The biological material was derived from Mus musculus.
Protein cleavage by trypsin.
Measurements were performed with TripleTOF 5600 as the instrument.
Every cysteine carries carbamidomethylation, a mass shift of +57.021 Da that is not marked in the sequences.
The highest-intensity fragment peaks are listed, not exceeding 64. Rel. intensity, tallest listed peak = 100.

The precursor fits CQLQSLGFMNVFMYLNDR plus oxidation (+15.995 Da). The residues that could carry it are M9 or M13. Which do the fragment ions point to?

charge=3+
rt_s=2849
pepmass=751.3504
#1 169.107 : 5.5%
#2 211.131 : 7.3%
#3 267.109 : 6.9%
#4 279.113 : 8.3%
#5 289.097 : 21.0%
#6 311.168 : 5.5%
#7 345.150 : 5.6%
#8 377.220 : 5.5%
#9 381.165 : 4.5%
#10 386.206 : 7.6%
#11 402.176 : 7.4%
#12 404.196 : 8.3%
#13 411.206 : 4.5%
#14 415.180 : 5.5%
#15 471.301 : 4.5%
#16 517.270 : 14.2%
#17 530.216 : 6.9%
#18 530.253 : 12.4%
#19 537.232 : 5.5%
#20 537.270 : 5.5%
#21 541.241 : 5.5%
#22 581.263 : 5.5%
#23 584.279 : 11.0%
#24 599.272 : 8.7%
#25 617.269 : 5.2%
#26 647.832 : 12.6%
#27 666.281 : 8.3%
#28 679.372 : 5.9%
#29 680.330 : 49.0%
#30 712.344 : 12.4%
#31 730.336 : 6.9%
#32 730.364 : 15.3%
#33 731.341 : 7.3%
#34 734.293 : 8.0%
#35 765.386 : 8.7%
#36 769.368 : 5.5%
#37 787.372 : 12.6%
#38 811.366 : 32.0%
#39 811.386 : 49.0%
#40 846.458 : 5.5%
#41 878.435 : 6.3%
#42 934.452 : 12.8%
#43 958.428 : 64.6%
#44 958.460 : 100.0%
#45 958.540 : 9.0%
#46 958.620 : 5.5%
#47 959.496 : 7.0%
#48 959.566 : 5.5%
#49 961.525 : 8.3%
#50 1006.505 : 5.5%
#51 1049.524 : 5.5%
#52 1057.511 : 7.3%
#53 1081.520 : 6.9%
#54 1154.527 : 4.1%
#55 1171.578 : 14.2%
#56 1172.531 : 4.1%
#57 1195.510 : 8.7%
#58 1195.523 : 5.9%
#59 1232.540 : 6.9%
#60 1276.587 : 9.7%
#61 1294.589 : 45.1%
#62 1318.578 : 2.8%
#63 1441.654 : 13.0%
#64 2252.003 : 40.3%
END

It is M9, and not M13, that fits y6 at 811.386, y7 at 958.460 and b11 at 1294.589. M9 is the modified position, so the peptide reads CQLQSLGFM(ox)NVFMYLNDR.

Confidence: firm, 99%
Matched peaks: b2 = 289.097; b3 = 402.176; y3 = 404.196; y4 = 517.270; b5-H2O = 599.272; b5 = 617.269; y5 = 680.330; b6-H2O = 712.344; b6 = 730.364; b7-H2O = 769.368; b7 = 787.372; y6 = 811.386; b8 = 934.452; y7 = 958.460; y8 = 1057.511; y9-NH3 = 1154.527; y9 = 1171.578; b10 = 1195.523; b11-H2O = 1276.587; b11 = 1294.589; y10 = 1318.578; b12 = 1441.654